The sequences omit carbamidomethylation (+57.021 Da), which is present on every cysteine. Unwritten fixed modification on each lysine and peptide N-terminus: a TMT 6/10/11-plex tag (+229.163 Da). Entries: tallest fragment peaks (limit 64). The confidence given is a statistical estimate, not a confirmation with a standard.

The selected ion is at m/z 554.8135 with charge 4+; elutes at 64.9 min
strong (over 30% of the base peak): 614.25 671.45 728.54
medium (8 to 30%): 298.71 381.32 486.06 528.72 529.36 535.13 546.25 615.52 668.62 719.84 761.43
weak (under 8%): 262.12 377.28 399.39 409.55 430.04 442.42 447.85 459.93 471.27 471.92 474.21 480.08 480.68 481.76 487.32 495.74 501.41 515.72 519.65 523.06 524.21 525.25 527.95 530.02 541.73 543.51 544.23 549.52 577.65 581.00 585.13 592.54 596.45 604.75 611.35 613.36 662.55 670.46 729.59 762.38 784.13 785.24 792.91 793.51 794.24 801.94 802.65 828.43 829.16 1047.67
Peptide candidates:
- VITAFNDGLN(deam)HLDSLK: 85%
PTMs: deamidation on N10
Elemental formula: C94[13C]8H164N22[15N]2O30
Precursor error: -0.2 ppm
Matched intensity: 62%
Bonds covered: 7 of 15
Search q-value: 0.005
Precursor neutral mass: 2215.225 Da
Order taken from the database: V1-I2, D7-G8, N10-K16
Peak annotations:
528.72: y7 2+
671.45: y10 2+
728.54: y11 2+
486.06: y11 3+
801.94: y12 2+
535.13: y12 3+
442.42: b2
543.51: b3
761.43: b5
381.32: b5 2+
1047.67: b8
581.00: b9 2+
596.45: b4-H2O
614.25: y9 2+ or b4
719.84: y11-H2O 2+ or y11-NH3 2+
762.38: b5 M+1

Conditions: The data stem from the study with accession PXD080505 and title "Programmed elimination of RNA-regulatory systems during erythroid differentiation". Species listed for the study: Homo sapiens and Mus musculus. Sorted reticulocytes lysed in urea, reduced/alkylated, chloroform-methanol precipitated, Trypsin/LysC digested, TMT labeled, pooled, basic pH reversed-phase fractionated (12 fractions), nanoLC on Accucore C18, Orbitrap Lumos/Ascend with FAIMS in SPS-MS3 mode. Sample conditions: material: sorted blood reticulocytes; method: TMT multiplexed, SPS-MS3 with FAIMS; fraction: BPRP fraction 01. Cleaved with trypsin. Fragmentation mode: CID. Fragment tolerance: 0.5 m/z.